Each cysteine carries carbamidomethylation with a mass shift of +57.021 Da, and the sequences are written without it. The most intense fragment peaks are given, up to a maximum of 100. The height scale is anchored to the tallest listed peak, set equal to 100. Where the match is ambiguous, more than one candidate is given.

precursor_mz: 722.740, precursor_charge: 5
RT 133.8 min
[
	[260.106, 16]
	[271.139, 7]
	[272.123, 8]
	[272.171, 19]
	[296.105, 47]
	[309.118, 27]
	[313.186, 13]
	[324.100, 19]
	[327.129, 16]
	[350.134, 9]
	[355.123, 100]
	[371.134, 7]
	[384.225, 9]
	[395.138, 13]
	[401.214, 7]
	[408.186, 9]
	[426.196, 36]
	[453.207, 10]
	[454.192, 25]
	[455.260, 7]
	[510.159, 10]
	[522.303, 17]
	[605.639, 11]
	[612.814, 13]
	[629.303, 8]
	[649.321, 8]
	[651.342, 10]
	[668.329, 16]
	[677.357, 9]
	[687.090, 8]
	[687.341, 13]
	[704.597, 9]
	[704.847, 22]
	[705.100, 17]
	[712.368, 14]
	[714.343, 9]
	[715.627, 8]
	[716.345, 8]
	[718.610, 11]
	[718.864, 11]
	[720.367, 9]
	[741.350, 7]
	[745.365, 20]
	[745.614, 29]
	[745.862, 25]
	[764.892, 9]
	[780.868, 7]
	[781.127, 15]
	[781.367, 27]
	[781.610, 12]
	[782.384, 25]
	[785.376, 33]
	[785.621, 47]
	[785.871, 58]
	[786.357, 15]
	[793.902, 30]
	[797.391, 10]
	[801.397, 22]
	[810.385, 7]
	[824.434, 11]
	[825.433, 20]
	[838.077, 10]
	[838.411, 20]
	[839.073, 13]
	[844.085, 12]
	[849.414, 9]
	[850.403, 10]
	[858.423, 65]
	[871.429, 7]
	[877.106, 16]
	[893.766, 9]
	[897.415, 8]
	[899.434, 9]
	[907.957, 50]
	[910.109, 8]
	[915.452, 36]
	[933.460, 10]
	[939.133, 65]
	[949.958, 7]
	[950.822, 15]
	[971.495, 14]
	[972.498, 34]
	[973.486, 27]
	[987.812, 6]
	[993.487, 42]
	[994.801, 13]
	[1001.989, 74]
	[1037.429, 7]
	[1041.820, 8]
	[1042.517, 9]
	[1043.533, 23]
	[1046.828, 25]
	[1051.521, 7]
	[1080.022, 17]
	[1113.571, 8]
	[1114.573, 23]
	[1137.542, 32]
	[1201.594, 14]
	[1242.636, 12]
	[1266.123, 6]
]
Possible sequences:
1. EAGDVCYADVQKDGVGMVEYLRKEDMEYALR, probability 99%
Modifications: only the fixed ones | Monoisotopic mass: 3608.6586 Da | Explained intensity: 49% | Backbone bonds with an ion: 20 of 30 | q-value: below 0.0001 | Protein match: Serine/arginine-rich splicing factor 9 (SRSF9, Q13242) | Measured neutral mass: 3608.664 Da | Residues the ladder does not order: E1-V5, L21-E24, Y28-R31
Ion assignments:
- int(VC), 260.11
- int(GDV), 272.12
- int(CY-CO), 296.11
- int(CY), 324.10
- int(YAD), 350.13
- b4-H2O, 355.12
- int(CYA), 395.14
- b5-H2O, 454.19
- y4, 522.30
- y14³⁺, 605.64
- y15³⁺, 649.32
- y5, 651.34
- y16³⁺, 668.33
- y11²⁺, 712.37
- y18³⁺, 720.37
- y6, 782.38
- y12²⁺, 793.90
- y20³⁺, 801.40
- y21³⁺, 844.09
- y13-H2O²⁺, 849.41
- y13²⁺, 858.42
- y22³⁺, 877.11
- y7, 897.42
- y14-NH3²⁺, 899.43
- y14²⁺, 907.96
- y23³⁺, 915.45
- y24³⁺, 939.13
- y15²⁺, 973.49
- y25³⁺, 993.49
- y16²⁺, 1001.99
- y17-H2O²⁺, 1042.52
- y26³⁺, 1046.83
- y17²⁺, 1051.52
- y18²⁺, 1080.02
- y19²⁺, 1137.54
- y20²⁺, 1201.59

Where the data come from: Species listed for the study: Homo sapiens and Mus musculus. Cleavage enzyme: trypsin. Acquisition was done on Q Exactive.